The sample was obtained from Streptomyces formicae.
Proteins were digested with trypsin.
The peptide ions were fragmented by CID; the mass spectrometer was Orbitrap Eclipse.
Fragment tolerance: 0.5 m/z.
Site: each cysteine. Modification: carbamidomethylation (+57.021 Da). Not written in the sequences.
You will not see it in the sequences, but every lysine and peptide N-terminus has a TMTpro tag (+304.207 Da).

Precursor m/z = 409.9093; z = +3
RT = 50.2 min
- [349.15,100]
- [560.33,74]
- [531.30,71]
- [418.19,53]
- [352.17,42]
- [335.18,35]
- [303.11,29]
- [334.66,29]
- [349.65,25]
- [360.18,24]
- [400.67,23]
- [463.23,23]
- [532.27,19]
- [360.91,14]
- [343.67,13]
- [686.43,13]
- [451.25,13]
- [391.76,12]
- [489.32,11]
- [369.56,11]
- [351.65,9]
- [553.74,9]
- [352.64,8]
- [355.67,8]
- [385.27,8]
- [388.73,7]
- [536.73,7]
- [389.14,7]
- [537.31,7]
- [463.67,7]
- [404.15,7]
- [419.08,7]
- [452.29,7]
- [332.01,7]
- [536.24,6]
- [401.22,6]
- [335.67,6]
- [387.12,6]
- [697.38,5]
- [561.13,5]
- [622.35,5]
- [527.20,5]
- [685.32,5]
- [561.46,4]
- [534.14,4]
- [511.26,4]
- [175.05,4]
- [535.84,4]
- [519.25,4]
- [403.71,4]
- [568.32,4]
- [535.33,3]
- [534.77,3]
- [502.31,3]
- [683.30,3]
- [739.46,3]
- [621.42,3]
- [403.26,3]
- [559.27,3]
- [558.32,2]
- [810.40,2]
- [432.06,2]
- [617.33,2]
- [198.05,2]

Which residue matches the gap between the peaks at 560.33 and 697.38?
The gap amounts to 137.05; the matching residue is histidine (H) at residue mass 137.06.

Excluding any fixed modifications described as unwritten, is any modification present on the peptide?
Nope.

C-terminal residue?
Arginine (R)

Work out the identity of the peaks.
175.05 y1
303.11 y3
334.66 y6^2
349.15 b4^2
418.19 y4
419.08 y4 M+1
463.23 b6^2
489.32 b2
531.30 y5
532.27 y5 M+1
560.33 b3
561.13 b3 M+1
697.38 b4
739.46 y7

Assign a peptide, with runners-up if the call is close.
LAAHLDAGR
Reliability: firm

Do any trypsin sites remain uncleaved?
None present.

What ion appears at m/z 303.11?
The annotation at m/z 303.11 is y3, which stands for the last 3 residues (AGR), charge 1+.

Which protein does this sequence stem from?
Cobalt-precorrin-2 C20-methyltransferase / Cobalt-precorrin-3b C17-methyltransferase (KY5_6084, A0A291QHM2), residues 115 to 123; the same sequence is also encoded elsewhere (other genes: 1).